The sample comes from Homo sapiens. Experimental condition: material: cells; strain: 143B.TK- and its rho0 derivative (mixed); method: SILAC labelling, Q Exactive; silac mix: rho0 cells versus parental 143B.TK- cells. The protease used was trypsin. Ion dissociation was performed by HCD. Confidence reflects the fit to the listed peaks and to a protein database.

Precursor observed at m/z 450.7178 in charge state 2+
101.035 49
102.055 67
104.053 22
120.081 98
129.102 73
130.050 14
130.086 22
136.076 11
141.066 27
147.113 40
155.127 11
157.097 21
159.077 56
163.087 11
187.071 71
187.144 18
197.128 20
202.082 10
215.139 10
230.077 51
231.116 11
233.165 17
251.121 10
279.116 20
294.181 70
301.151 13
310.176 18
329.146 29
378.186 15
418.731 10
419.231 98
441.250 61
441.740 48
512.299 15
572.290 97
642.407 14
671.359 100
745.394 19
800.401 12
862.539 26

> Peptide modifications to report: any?
Reportable modification: yes; carbamylation on the N-terminus.

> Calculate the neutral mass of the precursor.
It comes to 899.421 Da, via (m/z − 1.00728) × 2.

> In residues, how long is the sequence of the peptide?
7 amino acid residues.

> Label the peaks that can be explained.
{"b1": 101.035, "imm(E)": 102.055, "imm(M)": 104.053, "imm(F)": 120.081, "y1-H2O": 129.102, "y1-NH3": 130.086, "y1": 147.113, "a2": 202.082, "b2": 230.077, "internal-VM": 231.116, "internal-MF-CO": 251.121, "internal-MF": 279.116, "y2": 294.181, "a3": 301.151, "b3": 329.146, "internal-VMF": 378.186, "y3": 441.250, "y4": 572.290, "y5": 671.359, "y6": 800.401}

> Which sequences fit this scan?
[Carbamyl]-GEVMFFK (prob. 99%)

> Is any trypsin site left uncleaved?
Zero missed sites.